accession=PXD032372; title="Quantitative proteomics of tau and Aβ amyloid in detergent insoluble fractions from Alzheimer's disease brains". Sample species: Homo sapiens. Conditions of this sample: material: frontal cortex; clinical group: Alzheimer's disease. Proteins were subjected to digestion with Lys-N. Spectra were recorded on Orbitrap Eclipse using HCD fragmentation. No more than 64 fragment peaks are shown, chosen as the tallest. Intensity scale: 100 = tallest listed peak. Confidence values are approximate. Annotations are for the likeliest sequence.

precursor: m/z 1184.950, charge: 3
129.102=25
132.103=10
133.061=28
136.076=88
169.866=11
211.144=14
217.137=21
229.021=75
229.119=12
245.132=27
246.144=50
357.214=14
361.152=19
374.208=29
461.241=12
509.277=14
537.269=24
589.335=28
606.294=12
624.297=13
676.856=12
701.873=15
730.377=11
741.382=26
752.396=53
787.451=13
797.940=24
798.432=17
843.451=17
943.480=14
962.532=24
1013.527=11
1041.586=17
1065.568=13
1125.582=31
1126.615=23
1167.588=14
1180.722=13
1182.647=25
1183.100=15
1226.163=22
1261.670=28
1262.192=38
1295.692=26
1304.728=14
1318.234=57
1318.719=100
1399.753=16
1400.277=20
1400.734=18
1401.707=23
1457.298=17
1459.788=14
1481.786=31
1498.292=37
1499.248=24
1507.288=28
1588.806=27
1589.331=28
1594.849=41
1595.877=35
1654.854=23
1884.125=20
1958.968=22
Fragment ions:
133.061,y1 +N
246.144,y2 +L
1958.968,y18
589.335,b5
752.396,b6 +Y
962.532,b8 +PL
1125.582,b9 +Y
1295.692,b11 +GL
676.856,b12++ +G
1481.786,b13 +E
741.382,b13++
1594.849,b14 +L
797.940,b14++
1182.647,b21++
1226.163,b22++ +S
1261.670,b23++ +A
1318.234,b24++ +I
1399.753,b25++ +Y
1507.288,b28++ +GGT
1588.806,b29++ +Y
229.119,y2-NH3
1498.292,b28-H2O++
211.144,int PL
217.137,int ML-CO
245.132,int ML
374.208,int PYL
461.241,int SPYL
537.269,int PYLY
136.076,imm. Y
Best candidate: KSPYLYPLYGLGELPQGFARLSAIYGGTYMLN
P(correct): 99%
Molecular formula: C168H250N38O45S | Precursor neutral mass: 3551.828 Da | Order not fixed by the main ion series: K1-L5, P7-L8, G10-L11, P15-L21, G26-T28